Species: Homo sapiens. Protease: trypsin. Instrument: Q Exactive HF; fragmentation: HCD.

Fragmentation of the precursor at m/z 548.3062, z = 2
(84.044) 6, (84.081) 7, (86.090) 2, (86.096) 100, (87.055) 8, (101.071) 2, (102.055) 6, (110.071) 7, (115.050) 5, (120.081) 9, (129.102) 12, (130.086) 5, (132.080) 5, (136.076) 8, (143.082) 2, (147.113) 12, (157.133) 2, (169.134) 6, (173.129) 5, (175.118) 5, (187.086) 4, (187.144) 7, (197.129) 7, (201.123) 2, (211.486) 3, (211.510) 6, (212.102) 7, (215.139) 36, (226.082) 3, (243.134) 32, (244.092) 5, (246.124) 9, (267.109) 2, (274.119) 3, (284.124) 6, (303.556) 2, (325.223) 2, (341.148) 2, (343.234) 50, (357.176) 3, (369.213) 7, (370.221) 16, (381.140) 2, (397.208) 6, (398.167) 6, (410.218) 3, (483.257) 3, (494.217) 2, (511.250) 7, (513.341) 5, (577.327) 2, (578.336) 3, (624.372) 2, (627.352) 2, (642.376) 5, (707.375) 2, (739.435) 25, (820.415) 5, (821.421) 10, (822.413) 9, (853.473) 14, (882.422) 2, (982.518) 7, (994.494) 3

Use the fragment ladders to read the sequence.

Taking the precursor at m/z 548.3062 with its charge of 2+, we get a neutral mass of 1094.598 Da.

y series, C-terminal residue first, counted from water plus a proton (19.018):
y1 147.113: +128.095 = K
y3 343.234: +196.121 = a gap that could be P + V
y5 513.341: +170.107 = a gap that could be A + V, or G + L/I
y6 642.376: +129.035 = E
y7 739.435: +97.059 = P
y8 853.473: +114.038 = N
y9 982.518: +129.045 = E
Intact peptide (MH+) less the final y ion: 113.09 = L/I

b ladder as read from the N-terminus, with a proton (1.007) as the base:
b2 243.134: +242.127 = a gap that could be E + L/I, or K + N
b3 357.176: +114.042 = N

From these steps alone: LENPE<170.107><196.121>K. Any L could be I.

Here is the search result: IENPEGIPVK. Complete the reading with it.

GI weighs 170.106, for the gap of 170.107.
PV weighs 196.121, for the gap of 196.121.
Total: 1094.597 Da calculated, 1094.598 Da from the precursor.

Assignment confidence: secure
Matched peaks:
147.113 → y1 +K
343.234 → y3 +PV
513.341 → y5 +GI
642.376 → y6 +E
739.435 → y7 +P
370.221 → y7^2+
853.473 → y8 +N
982.518 → y9 +E
243.134 → b2 +IE
357.176 → b3 +N
129.102 → y1-18
130.086 → y1-17
325.223 → y3-18
624.372 → y6-18
483.257 → y9-17^2+
215.139 → a2
169.134 → internal PV-28
197.129 → internal PV
212.102 → internal NP
226.082 → internal EN-18
244.092 → internal EN
284.124 → internal PEG
341.148 → internal ENP
397.208 → internal PEGI
398.167 → internal NPEG
84.044 → imm. E-18
84.081 → imm. K-17
86.096 → imm. L/I
87.055 → imm. N
102.055 → imm. E